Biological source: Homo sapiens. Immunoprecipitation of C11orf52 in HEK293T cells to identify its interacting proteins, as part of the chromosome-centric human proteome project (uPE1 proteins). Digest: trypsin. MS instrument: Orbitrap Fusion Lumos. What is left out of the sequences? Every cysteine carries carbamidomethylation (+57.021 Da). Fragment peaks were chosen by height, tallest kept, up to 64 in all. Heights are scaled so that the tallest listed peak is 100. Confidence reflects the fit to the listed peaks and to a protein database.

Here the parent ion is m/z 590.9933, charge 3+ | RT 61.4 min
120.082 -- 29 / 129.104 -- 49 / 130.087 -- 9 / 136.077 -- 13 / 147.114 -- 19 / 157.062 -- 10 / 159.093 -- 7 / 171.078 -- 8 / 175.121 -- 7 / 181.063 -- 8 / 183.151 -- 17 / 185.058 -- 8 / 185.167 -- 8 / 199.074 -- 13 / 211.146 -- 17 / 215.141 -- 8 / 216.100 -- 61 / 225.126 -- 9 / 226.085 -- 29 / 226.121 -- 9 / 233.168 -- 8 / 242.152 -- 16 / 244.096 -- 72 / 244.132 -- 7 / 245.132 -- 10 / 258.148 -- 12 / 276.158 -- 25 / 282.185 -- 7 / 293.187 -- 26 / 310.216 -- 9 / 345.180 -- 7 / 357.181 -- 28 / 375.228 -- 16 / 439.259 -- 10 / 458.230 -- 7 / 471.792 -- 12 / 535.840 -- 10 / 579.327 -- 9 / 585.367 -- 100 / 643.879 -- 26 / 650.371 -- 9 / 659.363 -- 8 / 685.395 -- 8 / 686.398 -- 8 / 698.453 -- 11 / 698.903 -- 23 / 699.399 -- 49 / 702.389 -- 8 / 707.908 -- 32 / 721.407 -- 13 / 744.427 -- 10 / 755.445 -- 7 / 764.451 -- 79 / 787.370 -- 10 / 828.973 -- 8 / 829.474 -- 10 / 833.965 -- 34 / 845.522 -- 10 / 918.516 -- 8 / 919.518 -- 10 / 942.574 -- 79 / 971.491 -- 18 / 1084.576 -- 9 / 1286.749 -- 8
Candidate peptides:
* NELQTDKPFIPLVEK (confidence 99%)
Molecular formula: C81H131N19O25
Mass error: +1.0 ppm
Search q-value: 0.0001
Protein match: Damage-control phosphatase ARMT1 (ARMT1, Q9H993)
Residues: 67-81
Labelled peaks:
120.082: imm. F
129.104: y1-H2O
130.087: y1-NH3
147.114: y1
183.151: internal IP-CO
211.146: internal IP
216.100: a2
226.085: b2-H2O
242.152: internal LQ
244.096: b2
244.132: internal DK
245.132: internal PF
258.148: y2-H2O
276.158: y2
293.187: y5++
310.216: internal PLV
345.180: internal TDK
357.181: b3
375.228: y3
439.259: internal PLVE
458.230: internal LQTD
471.792: y8++
535.840: y9++
585.367: y5
643.879: y11++
698.453: y6
698.903: y12-H2O++
699.399: y12-NH3++
707.908: y12++
755.445: y13-H2O++
764.451: y13++
828.973: y14++
829.474: y14++ isotope
845.522: y7
942.574: y8
1286.749: y11